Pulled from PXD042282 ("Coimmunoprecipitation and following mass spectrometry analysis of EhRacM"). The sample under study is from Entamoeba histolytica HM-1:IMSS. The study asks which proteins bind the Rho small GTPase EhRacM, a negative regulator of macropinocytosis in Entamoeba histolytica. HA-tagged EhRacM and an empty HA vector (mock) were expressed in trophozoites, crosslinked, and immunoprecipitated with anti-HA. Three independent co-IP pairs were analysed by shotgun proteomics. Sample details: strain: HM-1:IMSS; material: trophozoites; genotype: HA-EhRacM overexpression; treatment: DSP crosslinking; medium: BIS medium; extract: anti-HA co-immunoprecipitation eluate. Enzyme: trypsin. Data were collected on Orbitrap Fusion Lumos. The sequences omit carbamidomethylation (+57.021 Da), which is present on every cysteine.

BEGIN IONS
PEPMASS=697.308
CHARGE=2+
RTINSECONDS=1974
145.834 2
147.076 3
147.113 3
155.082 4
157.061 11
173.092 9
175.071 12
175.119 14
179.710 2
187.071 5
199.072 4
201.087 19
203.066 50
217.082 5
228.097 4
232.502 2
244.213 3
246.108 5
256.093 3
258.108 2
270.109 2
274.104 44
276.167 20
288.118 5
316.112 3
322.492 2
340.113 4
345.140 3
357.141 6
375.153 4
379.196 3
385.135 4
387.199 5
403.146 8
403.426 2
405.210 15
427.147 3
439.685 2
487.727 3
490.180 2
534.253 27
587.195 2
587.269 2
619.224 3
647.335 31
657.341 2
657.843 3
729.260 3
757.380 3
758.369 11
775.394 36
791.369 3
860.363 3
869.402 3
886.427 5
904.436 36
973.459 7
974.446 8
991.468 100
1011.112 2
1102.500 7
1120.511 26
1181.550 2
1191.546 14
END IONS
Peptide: SDAESEQLEETR, probability 99%
Modifications: none
Theoretical neutral mass: 1392.6005 Da
Share of listed intensity explained: 88%
Cleavages seen: 10 of 11
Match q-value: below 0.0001
Protein's organism: Entamoeba histolytica
Measured neutral mass: 1392.601 Da
Stretches of unproven order: S1-D2
Identified fragments:
991.468 → y8+
203.066 → b2+
274.104 → b3+
904.436 → y7+
775.394 → y6+
647.335 → y5+
534.253 → y4+
1120.511 → y9+
276.167 → y2+
201.087 → internal AE
405.210 → y3+
175.119 → y1+
1191.546 → y10+
175.071 → a2+
758.369 → y6-NH3+
173.092 → internal AE-CO
403.146 → b4+
974.446 → y8-NH3+
1102.500 → y9-H2O+
973.459 → y8-H2O+
288.118 → internal AES
187.071 → internal DA
387.199 → y3-H2O+
886.427 → y7-H2O+
217.082 → internal ES
246.108 → a3+
385.135 → b4-H2O+
375.153 → a4+
199.072 → internal ES-H2O
256.093 → b3-H2O+
345.140 → internal SEQ
860.363 → b8+
316.112 → internal DAE
379.196 → y6-H2O++
619.224 → b6+
487.727 → y8-NH3++
757.380 → y6-H2O+
490.180 → b5+
270.109 → internal AES-H2O
587.269 → y10-H2O++
258.108 → internal EQ